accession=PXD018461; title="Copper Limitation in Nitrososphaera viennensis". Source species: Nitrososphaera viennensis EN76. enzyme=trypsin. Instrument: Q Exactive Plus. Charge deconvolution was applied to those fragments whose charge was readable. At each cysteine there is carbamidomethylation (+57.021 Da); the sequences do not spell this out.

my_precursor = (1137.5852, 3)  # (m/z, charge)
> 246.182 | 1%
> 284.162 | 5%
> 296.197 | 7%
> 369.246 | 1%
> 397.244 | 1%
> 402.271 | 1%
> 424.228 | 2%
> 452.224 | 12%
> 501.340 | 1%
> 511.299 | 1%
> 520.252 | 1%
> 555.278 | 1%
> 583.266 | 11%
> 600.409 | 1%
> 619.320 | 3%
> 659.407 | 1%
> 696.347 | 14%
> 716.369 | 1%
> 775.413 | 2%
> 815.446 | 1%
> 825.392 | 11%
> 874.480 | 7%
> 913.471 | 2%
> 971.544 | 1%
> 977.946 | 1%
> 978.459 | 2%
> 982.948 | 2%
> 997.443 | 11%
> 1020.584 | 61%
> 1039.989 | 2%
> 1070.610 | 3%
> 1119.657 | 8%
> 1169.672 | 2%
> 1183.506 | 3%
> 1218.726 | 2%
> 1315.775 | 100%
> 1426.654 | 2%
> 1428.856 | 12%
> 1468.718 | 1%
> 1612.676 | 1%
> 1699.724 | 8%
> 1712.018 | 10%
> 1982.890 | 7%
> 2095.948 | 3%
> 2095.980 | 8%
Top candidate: SNLHMIEGDWKDEGSPSVLPVVPGHEVVGVVK
Estimated probability: 99%
Formula: C152H240N40O47S; Monoisotopic mass: 3409.7340 Da; Precursor mass error: -0.1 ppm; Protein: NAD-dependent alcohol dehydrogenase (adh5, A0A060HK18); Location: 65-96; Neutral mass: 3409.734 Da; Order taken from the database: S1-H4, G8-D9, K11-D12, E13-S15, P16-V18, P23-E26, G29-V30, V31-K32
Peak labels: 246.18: y2 +VK | 402.27: y4 +GV | 501.34: y5 +V | 600.41: y6 +V | 1020.58: y10 | 1119.66: y11 +V | 1218.73: y12 +V | 1315.78: y13 +P | 1428.86: y14 +L | 1712.02: y17 +PSV | 452.22: b4 | 583.27: b5 +M | 696.35: b6 +I | 825.39: b7 +E | 997.44: b9 +GD | 1183.51: b10 +W | 1426.65: b12 +KD | 1699.72: b15 +EGS | 1982.89: b18 +PSV | 2095.98: b19 +L | 982.95: b18-H2O++ | 1039.99: b19-NH3++ | 424.23: a4 | 284.16: internal PSV | 296.20: internal PVV | 397.24: internal PSVL | 520.25: internal PGHEV | 619.32: internal PGHEVV